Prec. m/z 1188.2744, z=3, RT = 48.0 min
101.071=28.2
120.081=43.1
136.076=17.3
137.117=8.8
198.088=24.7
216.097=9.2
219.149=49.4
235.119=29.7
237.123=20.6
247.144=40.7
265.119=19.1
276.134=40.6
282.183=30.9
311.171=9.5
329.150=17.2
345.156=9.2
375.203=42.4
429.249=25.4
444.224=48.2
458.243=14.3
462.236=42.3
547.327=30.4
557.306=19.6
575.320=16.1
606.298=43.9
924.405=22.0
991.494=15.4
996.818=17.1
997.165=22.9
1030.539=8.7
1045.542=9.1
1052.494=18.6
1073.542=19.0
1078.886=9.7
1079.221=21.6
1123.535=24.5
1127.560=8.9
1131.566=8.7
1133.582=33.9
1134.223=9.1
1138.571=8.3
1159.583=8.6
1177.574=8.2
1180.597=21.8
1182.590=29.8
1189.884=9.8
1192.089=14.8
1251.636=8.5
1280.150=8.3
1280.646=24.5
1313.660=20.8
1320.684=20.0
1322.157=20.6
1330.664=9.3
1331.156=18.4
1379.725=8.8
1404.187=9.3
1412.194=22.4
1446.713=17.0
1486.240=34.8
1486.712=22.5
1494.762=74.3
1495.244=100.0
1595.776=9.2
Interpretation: VFQSLPHENKPLTLSNYQTNKAKHDELTYF
Chance of being right: 0.90
Calculated mass: 3561.7892 Da
Precursor mass error: +3.4 ppm
Intensity explained: 58%
Cleavages seen: 10 of 29
Species: Homo sapiens
Peaks accounted for:
y2 +YF 329.15
y7 924.41
y8 +K 1052.49
y9 +A 1123.54
y10 +K 1251.64
y20(2+) 1192.09
y25(2+) 1494.76
b2 +VF 247.14
b3 +Q 375.20
b4 +S 462.24
b5 +L 575.32
b10 1180.60
y25-NH3(2+) 1486.24
b4-H2O 444.22
b5-H2O 557.31
b24-H2O(2+) 1379.73
a2 219.15
a5 547.33
p-NH3(3+) 1182.59
internal QS-H2O 198.09
internal QS 216.10
internal PH 235.12
internal TY-CO 237.12
internal TY 265.12
internal FQ 276.13
internal PHENK 606.30
imm(Q) 101.07
imm(F) 120.08
imm(Y) 136.08

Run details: The sample analysed here came from Homo sapiens. Conditions of this sample: material: cell lysate; method: SILAC, Q Exactive; silac pair: MCF-10A vs MCF-7. The fragmentation method was HCD.